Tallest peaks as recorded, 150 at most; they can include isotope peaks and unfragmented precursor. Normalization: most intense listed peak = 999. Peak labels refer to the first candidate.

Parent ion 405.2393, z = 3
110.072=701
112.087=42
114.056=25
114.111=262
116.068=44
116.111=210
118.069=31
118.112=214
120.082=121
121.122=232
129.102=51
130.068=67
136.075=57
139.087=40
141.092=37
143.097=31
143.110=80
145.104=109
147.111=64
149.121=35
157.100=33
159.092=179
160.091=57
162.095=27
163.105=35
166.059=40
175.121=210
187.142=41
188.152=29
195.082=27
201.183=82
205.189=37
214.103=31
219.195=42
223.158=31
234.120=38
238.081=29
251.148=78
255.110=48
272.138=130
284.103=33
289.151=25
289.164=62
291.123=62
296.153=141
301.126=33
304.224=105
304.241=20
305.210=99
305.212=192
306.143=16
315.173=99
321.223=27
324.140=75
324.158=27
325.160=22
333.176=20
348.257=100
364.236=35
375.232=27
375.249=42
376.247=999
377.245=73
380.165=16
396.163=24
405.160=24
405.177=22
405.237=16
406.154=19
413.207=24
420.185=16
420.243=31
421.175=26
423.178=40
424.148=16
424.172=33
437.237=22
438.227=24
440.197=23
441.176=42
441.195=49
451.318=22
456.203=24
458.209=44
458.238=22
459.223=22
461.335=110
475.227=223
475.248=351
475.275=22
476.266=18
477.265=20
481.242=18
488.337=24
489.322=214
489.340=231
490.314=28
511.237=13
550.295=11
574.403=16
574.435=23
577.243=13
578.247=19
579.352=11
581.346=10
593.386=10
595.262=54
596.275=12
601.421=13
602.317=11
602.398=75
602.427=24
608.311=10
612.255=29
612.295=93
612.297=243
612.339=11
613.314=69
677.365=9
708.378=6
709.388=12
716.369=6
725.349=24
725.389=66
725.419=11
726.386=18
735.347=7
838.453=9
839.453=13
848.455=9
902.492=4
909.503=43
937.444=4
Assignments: [(175.12, "y1"), (289.16, "y2"), (475.25, "y3"), (612.30, "y4"), (725.39, "y5"), (376.25, "b1"), (489.34, "b2"), (602.43, "b3"), (272.14, "y2-NH3"), (458.21, "y3-NH3"), (708.38, "y5-NH3"), (348.26, "a1"), (461.34, "a2"), (574.44, "a3"), (364.24, "internal-LLH"), (437.24, "internal-LHW"), (110.07, "immonium H"), (112.09, "immonium R-NH3"), (159.09, "immonium W"), (114.11, "tag reporter"), (116.11, "tag reporter"), (118.11, "tag reporter"), (121.12, "tag reporter"), (726.39, "y5 iso1")]
ID: [+304.2054]-ALLHWNR
Confidence in the match: 99%
Modifications: an iTRAQ 8-plex tag on the N-terminus
Elemental formula: C49[13C]7H88N17[15N]O12
Calculated mass: 1212.7034 Da
Mass error: -6.1 ppm
Intensity explained: 51%
Protein match: Fibronectin type-II domain-containing protein (SEL1L, A0ABI7XVY0)
Location: 615-621
Organism: Felis catus
Measured neutral mass: 1212.696 Da

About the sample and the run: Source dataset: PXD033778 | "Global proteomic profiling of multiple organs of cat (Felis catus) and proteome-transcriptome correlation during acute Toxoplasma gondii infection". Species of origin: Felis catus. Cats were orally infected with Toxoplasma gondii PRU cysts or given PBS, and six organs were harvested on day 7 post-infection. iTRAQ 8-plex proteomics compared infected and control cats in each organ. Recorded for this sample: time: 7 days post-infection. Proteolytic enzyme: trypsin. Run on TripleTOF 5600.